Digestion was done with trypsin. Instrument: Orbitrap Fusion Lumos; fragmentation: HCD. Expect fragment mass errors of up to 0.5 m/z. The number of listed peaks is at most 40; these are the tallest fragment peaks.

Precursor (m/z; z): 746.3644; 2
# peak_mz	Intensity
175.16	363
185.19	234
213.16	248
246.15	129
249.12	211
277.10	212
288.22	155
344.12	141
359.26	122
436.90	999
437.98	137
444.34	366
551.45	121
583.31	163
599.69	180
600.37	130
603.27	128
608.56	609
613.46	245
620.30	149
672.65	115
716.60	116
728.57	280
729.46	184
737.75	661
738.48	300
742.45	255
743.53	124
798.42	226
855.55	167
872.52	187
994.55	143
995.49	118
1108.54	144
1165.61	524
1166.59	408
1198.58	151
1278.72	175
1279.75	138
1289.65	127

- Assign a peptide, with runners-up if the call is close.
  FENNDLEADRLR (0.99)

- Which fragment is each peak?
  175.16 [y1] | 249.12 [a2] | 277.10 [b2] | 288.22 [y2] | 436.90 [y7 2+] | 444.34 [y3] | 551.45 [y9 2+] | 603.27 [b5-NH3] | 608.56 [y10 2+] | 613.46 [y5-NH3] | 620.30 [b5] | 737.75 [precursor-H2O 2+] | 742.45 [y6-NH3] | 743.53 [y6-NH3 M+1] | 855.55 [y7-NH3] | 872.52 [y7] | 1198.58 [y10-NH3] | 1289.65 [a11]

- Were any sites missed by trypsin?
  Missed cleavages: 1; C-terminal to R10.

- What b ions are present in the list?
  b2 and b5.